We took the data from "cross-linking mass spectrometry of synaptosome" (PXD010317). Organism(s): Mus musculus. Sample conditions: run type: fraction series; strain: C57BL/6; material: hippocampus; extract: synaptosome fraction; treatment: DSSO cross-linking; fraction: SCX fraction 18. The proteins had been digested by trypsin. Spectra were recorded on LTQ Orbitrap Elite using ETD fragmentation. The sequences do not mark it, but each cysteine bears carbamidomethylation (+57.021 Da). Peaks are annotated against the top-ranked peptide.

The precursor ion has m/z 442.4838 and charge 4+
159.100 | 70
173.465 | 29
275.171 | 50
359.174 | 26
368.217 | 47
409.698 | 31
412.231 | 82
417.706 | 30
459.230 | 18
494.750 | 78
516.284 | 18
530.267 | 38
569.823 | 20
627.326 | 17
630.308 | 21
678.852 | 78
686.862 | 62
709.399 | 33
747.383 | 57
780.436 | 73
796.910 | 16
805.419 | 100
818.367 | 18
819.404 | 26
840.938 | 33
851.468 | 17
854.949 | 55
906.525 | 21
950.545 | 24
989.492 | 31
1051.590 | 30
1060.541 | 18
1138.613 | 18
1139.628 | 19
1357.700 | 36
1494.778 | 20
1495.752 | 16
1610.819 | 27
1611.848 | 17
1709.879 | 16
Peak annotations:
159.100,z1
630.308,z5
359.174,z6 2+
409.698,z7 2+
459.230,z8 2+
494.750,z9 2+
530.267,z10 2+
678.852,z13 2+
747.383,z14 2+
796.910,z15 2+
275.171,c3
412.231,c4
709.399,c7
780.436,c8
851.468,c9
950.545,c10
1051.590,c11
1138.613,c12
627.326,c13 2+
805.419,c16 2+
1060.541,z10+H
1357.700,z13+H
Best hit: ASVHTPVAAVTSDEARR
Match confidence: 0.99
Close rivals: none found
Elemental formula: C73H123N25O26; Calculated monoisotopic mass: 1765.9071 Da; Mass error: -0.6 ppm; From protein: Arf-GAP with coiled-coil, ANK repeat and PH domain-containing protein (Acap2, A0A338P6P6); Residues: 544-560; Measured neutral mass: 1765.906 Da